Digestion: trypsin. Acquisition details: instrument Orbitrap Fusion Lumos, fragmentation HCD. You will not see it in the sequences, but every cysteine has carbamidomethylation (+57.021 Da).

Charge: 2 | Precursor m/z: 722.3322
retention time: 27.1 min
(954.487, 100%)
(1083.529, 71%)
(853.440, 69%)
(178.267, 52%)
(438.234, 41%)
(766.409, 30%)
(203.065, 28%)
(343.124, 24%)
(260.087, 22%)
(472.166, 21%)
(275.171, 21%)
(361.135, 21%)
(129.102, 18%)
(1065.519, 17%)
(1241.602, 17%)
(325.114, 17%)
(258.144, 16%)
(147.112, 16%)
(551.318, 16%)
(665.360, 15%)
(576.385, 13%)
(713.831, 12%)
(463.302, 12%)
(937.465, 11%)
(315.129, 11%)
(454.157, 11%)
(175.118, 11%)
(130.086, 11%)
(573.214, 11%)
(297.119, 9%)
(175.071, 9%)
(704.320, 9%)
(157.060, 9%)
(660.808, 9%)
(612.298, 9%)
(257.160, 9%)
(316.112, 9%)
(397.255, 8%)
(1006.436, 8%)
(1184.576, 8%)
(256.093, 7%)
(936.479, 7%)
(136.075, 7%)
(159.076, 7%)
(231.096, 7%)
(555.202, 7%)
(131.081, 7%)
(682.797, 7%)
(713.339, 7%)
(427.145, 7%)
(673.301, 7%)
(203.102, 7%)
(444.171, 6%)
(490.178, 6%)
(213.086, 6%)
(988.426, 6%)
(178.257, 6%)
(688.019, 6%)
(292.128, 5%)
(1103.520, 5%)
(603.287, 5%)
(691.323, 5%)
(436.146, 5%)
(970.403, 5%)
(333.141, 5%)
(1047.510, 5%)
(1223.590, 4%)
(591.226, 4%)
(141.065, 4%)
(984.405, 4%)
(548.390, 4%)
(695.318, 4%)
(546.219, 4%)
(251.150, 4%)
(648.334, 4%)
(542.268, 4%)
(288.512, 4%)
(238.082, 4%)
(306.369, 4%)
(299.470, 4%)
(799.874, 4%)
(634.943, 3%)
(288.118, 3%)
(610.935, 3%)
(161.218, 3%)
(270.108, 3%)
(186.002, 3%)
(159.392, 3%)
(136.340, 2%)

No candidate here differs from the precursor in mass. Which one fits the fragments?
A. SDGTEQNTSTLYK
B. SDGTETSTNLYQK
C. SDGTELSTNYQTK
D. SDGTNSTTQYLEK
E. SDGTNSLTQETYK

(B)

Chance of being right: 0.99
Annotated peaks: y1-H2O at 129.102; y1-NH3 at 130.086; internal-GT-CO at 131.081; imm(Y) at 136.075; internal-GT-H2O at 141.065; y1 at 147.112; internal-GT at 159.076; a2 at 175.071; b2 at 203.065; internal-TE-CO at 203.102; internal-TE-H2O at 213.086; internal-TE at 231.096; y2-H2O at 257.160; y2-NH3 at 258.144; b3 at 260.087; internal-GTE-H2O at 270.108; y2 at 275.171; internal-GTE at 288.118; internal-YQ at 292.128; a4 at 333.141; b4-H2O at 343.124; b4 at 361.135; y3 at 438.234; b5-H2O at 472.166; b5 at 490.178; y9^2+ at 542.268; y4 at 551.318; b6-H2O at 573.214; b6 at 591.226; y11-H2O^2+ at 612.298; y5-NH3 at 648.334; y5 at 665.360; y6 at 766.409; y7 at 853.440; y8-H2O at 936.479; y8-NH3 at 937.465; y8 at 954.487; b10-H2O at 988.426; b10 at 1006.436; y9-H2O at 1065.519; y9 at 1083.529; y10 at 1184.576; y11-H2O at 1223.590; y11 at 1241.602